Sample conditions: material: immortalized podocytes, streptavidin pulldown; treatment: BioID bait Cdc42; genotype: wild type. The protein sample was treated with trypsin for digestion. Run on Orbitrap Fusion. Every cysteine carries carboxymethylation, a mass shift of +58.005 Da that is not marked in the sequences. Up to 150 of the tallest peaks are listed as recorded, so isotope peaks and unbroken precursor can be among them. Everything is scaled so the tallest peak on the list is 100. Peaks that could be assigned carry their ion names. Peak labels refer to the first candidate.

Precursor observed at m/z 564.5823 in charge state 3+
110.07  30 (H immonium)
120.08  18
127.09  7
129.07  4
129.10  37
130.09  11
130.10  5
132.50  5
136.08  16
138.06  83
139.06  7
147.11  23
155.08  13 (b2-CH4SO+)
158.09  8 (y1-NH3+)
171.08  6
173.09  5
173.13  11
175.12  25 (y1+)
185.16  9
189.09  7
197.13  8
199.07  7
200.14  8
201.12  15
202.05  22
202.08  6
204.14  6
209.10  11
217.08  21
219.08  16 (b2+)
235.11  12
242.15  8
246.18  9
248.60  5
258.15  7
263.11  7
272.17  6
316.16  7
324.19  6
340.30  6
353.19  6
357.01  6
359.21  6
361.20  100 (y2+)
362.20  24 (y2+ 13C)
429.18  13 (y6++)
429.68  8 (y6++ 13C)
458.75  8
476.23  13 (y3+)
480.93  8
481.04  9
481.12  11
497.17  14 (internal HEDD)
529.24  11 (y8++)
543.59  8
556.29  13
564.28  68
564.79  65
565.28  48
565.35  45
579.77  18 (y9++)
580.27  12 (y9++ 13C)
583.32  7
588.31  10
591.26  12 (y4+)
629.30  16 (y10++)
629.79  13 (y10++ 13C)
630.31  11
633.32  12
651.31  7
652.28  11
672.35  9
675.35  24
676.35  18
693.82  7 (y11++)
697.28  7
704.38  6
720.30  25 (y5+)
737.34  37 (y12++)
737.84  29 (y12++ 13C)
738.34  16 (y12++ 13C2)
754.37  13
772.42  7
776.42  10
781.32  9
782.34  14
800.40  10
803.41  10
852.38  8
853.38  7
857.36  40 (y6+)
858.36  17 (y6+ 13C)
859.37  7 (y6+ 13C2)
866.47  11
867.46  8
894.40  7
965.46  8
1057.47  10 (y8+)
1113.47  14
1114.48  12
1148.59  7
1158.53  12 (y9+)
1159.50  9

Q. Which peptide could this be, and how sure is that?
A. AM[Oxidation]SEVTSLHEDDWR [firm]

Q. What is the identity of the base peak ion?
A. Identity of m/z 361.20: y2+ - the last 2 residues (WR), charge 1+.

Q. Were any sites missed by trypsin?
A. No missed cleavages.

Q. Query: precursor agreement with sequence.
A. The mass error is -0.4 ppm, as the calculated m/z is 564.5825.

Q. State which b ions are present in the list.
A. b2.